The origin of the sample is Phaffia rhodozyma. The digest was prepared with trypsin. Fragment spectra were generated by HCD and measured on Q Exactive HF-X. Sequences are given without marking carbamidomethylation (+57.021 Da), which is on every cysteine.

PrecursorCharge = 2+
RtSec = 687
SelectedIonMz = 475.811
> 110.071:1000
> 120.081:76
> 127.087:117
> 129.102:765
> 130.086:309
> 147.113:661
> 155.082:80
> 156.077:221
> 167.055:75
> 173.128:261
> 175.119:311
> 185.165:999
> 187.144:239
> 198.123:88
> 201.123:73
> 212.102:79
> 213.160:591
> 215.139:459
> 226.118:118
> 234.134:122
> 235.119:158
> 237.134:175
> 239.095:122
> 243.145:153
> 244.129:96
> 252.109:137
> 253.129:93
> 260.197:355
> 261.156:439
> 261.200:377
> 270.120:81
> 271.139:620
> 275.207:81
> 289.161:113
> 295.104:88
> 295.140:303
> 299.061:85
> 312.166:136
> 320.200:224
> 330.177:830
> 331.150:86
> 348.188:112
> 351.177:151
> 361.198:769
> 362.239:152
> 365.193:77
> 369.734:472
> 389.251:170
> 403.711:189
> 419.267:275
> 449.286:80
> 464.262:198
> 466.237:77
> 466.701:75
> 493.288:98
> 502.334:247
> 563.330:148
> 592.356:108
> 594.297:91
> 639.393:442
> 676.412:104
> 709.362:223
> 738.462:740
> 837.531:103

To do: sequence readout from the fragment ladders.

In neutral form, the 2+ precursor at m/z 475.811 has a mass of 949.607 Da.

y-ion series, C-terminus onward, starting at 19.018 (water plus a proton):
y1 147.113: +128.095 = K
y2 275.207: +128.094 = K
y4 502.334: +227.127 = a gap, perhaps A + R, or L/I + N, or Q + V
y5 639.393: +137.059 = H
y6 738.462: +99.069 = V
y7 837.531: +99.069 = V
The last y ion falls 113.08 short of MH+, which corresponds to L/I

Stepping through the b ions from the N-terminus, beginning from a proton (1.007):
b2 213.160: +212.153 = a gap, perhaps L/I + V
b4 449.286: +236.126 = a gap, perhaps H + V
b5 563.330: +114.044 = N
b6 676.412: +113.082 = L/I
Step from the last b ion to MH+ less water: 256.19 = a mass that would fit K + K

The matching sequence is LVVHNLKK, which has a calculated mass of 949.607 Da. Note that the steps do not separate L from I.

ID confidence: almost certain, 99%
Identified fragments: 110.07 [H immonium] | 129.10 [y1-H2O] | 130.09 [y1-NH3] | 147.11 [y1] | 185.17 [a2] | 213.16 [b2] | 275.21 [y2] | 320.20 [y5(2+)] | 351.18 [internal-VHN] | 365.19 [internal-HNL] | 369.73 [y6(2+)] | 419.27 [y7(2+)] | 449.29 [b4] | 464.26 [internal-VHNL] | 493.29 [internal-HNLK] | 502.33 [y4] | 563.33 [b5] | 639.39 [y5] | 676.41 [b6] | 738.46 [y6] | 837.53 [y7]